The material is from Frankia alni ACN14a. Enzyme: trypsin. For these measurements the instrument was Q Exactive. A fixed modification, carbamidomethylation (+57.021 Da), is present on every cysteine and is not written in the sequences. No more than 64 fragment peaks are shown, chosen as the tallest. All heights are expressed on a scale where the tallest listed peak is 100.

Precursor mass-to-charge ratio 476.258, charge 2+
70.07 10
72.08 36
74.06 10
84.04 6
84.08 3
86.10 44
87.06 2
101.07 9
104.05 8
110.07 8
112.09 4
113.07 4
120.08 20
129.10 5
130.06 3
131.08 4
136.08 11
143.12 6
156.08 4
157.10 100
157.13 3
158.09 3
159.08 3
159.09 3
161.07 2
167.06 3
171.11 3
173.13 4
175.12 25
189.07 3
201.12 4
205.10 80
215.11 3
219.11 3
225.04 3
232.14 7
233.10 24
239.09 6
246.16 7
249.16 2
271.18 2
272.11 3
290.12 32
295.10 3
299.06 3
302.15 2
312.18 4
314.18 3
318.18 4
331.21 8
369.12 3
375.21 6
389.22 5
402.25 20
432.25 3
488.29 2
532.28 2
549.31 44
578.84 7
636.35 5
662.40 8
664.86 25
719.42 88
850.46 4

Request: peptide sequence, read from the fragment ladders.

For the precursor at m/z 476.258 in charge state 2+, the neutral mass is 950.501 Da.

y series read C-terminus first; origin at water plus a proton (19.018):
y1 175.12: +156.10 = R
y2 232.14: +57.02 = G
y3 331.21: +99.07 = V
y4 402.25: +71.04 = A
y5 549.31: +147.06 = F
y6 662.40: +113.09 = L/I
y7 719.42: +57.02 = G
y8 850.46: +131.04 = M
Step from the last y ion to MH+: 101.05 = T

b series, N-terminal end first, starting from the mass of a proton (1.007):
b2 233.10: +232.09 = tentatively M + T, order unknown
b3 290.12: +57.02 = G

Matched peptide: TMGLFAVGR. Calculated mass: 950.501 Da. These steps cannot tell L from I.

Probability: 99%
Peak identities: 157.10 VG internal, 719.42 y(7), 205.10 a(2), 549.31 y(5), 86.10 L/I immonium, 72.08 V immonium, 290.12 b(3), 175.12 y(1), 233.10 b(2), 120.08 F immonium, 402.25 y(4), 74.06 a(1), 331.21 y(3), 662.40 y(6), 104.05 M immonium, 232.14 y(2), 143.12 GL-CO internal, 129.10 VG-CO internal, 389.22 GLFA internal, 318.18 GLF internal, 112.09 R-NH3 immonium, 850.46 y(8), 314.18 y(3)-NH3, 171.11 GL internal, 189.07 MG internal, 219.11 FA internal, 158.09 y(1)-NH3, 272.11 b(3)-H2O, 215.11 y(2)-NH3, 302.15 MGL internal, 161.07 MG-CO internal, 532.28 y(5)-NH3